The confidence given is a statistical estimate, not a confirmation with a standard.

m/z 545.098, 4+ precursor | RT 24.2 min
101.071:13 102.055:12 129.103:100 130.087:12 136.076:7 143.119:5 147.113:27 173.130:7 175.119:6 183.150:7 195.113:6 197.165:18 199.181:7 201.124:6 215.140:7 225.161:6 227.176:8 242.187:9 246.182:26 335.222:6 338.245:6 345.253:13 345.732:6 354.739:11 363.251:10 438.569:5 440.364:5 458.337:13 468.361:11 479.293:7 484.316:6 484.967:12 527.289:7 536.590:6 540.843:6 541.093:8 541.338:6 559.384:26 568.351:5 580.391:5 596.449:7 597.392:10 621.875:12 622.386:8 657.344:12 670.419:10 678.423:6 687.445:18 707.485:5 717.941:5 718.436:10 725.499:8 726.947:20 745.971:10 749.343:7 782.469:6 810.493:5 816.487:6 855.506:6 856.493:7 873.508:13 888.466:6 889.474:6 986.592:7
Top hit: KILLKEPIKQLGEQTLVVK
Confidence: firm
Molecular formula: C101H181N25O27
Calculated mass: 2176.3559 Da
Ion assignments:
Imm-Q 101.071
Imm-E 102.055
y1-H2O 129.103
y1-NH3 130.087
y1 147.113
y3++ 173.130
int. IL-CO 199.181
int. TL 215.140
b2-NH3 225.161
int. IL 227.176
b2 242.187
y2 246.182
y6-H2O++ 335.222
b3-NH3 338.245
y3 345.253
b6-NH3++ 354.739
b6++ 363.251
a4 440.364
y4 458.337
b4 468.361
int. LLKE 484.316
y13+++ 484.967
precursor-NH3++++ 540.843
precursor-NH3++++ M+1 541.093
y5 559.384
b5 596.449
y11++ 621.875
y6-NH3 670.419
y12++ 678.423
y6 687.445
b6-H2O 707.485
y13-H2O++ 717.941
y13-NH3++ 718.436
b6 725.499
y13++ 726.947
b13++ 745.971
y14-H2O++ 782.469
y7 816.487
y15++ 855.506
y8 873.508
y9 986.592

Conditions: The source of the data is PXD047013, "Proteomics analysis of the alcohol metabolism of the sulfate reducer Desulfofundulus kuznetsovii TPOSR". Taxonomy: Desulfofundulus sp. TPOSR. Experimental condition: strain: TPOSR (DSM 110707); genome: GCF_011393055.1; material: cells; treatment: lactate (20 mM) as electron donor; time: mid-exponential phase. Digestion of the proteins employed trypsin. Mass spectrometer Orbitrap Exploris 480, fragmentation HCD.